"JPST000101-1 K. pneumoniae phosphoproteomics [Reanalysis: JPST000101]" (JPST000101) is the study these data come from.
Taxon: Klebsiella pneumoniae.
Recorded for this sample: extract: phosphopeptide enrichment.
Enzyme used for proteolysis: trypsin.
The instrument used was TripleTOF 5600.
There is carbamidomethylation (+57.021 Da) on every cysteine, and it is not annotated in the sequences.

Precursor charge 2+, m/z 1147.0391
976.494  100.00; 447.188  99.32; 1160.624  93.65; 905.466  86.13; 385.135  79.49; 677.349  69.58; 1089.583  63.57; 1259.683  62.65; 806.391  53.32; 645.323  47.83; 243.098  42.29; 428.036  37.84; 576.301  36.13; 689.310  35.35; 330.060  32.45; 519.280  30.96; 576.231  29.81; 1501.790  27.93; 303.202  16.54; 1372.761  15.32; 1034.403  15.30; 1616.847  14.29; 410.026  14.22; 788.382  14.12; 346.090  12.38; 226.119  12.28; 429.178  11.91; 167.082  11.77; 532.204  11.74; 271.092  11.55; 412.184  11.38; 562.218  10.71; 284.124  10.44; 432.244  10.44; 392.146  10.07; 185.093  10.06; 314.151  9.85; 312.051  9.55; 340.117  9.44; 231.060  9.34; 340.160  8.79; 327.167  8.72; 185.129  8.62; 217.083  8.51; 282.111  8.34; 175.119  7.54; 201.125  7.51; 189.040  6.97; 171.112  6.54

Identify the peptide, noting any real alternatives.
DDDPSFDELVALAVETGSEGVK (confidence 0.99)

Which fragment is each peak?
y3 (303.202), y4 (432.244), y5 (519.280), y6 (576.301), y7 (677.349), y8 (806.391), y9 (905.466), y10 (976.494), y11 (1089.583), y12 (1160.624), y13 (1259.683), y14 (1372.761), y15 (1501.790), y16 (1616.847), b2 (231.060), b3 (346.090), b9 (1034.403), y8-H2O (788.382), internal PS-H2O (167.082), internal VA (171.112), internal PS (185.093), internal AL (185.129), internal SE (217.083), internal FDE (392.146), internal DPSF (447.188), internal PSFDE (576.231)